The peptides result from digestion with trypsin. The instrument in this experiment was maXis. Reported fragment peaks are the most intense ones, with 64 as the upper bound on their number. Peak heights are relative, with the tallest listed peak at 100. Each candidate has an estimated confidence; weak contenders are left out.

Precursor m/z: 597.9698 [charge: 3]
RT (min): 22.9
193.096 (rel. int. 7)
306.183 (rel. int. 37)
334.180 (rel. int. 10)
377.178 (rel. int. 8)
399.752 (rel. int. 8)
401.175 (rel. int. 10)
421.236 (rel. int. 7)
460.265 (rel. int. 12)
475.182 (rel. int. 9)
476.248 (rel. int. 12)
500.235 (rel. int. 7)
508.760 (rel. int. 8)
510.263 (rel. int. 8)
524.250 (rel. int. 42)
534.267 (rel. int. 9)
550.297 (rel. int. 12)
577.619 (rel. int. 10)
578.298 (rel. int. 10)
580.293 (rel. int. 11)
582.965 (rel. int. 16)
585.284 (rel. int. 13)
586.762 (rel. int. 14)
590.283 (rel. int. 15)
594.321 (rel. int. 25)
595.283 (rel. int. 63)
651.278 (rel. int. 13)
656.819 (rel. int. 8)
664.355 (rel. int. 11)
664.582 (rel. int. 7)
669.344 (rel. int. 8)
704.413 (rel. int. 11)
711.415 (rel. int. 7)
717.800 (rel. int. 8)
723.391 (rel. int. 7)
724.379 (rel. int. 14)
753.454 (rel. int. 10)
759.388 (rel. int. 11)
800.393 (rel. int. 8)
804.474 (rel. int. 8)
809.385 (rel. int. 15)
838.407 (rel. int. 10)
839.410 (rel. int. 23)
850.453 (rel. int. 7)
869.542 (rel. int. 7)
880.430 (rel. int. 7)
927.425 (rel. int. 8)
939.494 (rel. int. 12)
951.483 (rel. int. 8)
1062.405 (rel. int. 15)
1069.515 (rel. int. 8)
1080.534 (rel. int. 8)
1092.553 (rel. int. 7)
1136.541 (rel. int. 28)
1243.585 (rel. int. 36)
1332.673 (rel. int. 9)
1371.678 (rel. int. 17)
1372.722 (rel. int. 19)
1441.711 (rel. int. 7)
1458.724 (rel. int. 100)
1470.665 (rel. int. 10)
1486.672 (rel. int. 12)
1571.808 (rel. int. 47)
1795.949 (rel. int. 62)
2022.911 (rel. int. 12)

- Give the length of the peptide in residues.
  14 residues long.

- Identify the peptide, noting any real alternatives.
  [+57.0215]-YISKYELDKAFSDR
Estimated confidence: strong, 85%
Competing matches: none found

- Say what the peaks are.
  193.096 a1
306.183 a2
334.180 b2
377.178 y3
476.248 y8²⁺
524.250 y4
595.283 y5
723.391 y6
800.393 b13-H2O²⁺
809.385 b13²⁺
838.407 y7
951.483 y8
1069.515 b8
1080.534 y9
1243.585 y10
1371.678 y11
1441.711 y12-NH3
1458.724 y12
1571.808 y13

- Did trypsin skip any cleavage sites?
  2, after K4 and K9.

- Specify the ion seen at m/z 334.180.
  m/z 334.180, ion b2, the first 2 residues (YI), charge 1+.

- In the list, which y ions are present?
  y3, y4, y5, y6, y7, y8, y9, y10, y11, y12 and y13.